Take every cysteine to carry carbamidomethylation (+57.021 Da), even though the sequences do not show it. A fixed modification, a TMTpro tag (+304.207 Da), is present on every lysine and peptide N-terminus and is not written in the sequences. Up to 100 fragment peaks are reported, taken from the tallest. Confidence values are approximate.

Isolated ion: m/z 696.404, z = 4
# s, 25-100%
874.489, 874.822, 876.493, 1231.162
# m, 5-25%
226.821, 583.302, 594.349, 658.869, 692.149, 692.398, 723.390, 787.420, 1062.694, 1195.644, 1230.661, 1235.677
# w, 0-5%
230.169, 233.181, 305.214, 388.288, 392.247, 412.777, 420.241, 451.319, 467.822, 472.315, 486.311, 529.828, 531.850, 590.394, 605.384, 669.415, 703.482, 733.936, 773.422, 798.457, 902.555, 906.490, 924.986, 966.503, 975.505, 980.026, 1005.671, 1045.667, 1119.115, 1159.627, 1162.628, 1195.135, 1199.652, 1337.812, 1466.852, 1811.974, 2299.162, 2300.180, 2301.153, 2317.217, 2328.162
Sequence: SKFSEEEQFGATIIKR
Chance of being right: 99%
Modifications: only the fixed ones
Molecular formula: C107[13C]21H207N25[15N]6O36
Intensity explained: 24%
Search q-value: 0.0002
Protein: Chaperonin GroEL (groEL, Q6MRI1)
Location: 428-443
Measured neutral mass: 2781.587 Da
Residues whose order the peaks leave open: I13-R16
Peak assignments: 723.390 (b7^2+), 787.420 (b8^2+), 594.349 (b5^2+), 658.869 (b6^2+), 692.149 (parent-NH3^4+), 1062.694 (y7), 692.398 (parent-NH3^4+ 13C), 733.936 (y10^2+), 669.415 (y9^2+), 529.828 (b4^2+), 486.311 (b3^2+), 305.214 (intact tag), 703.482 (y3-NH3), 605.384 (y8^2+), 798.457 (y11^2+), 412.777 (b2^2+), 924.986 (b11^2+), 906.490 (y13^2+), 590.394 (y2-NH3), 392.247 (b1), 966.503 (b12-H2O^2+), 1466.852 (y10), 975.505 (b12^2+), 980.026 (y14^2+), 531.850 (y7^2+), 1005.671 (y6), 1337.812 (y9), 1811.974 (y13), 1045.667 (y7-NH3), 467.822 (y5^2+)

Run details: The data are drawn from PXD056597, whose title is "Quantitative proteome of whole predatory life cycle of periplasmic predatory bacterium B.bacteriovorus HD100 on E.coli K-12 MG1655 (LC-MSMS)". The analysed material came from Bdellovibrio bacteriovorus HD100. Protease used: trypsin. The mass spectrometer used for acquisition was Orbitrap Fusion Lumos.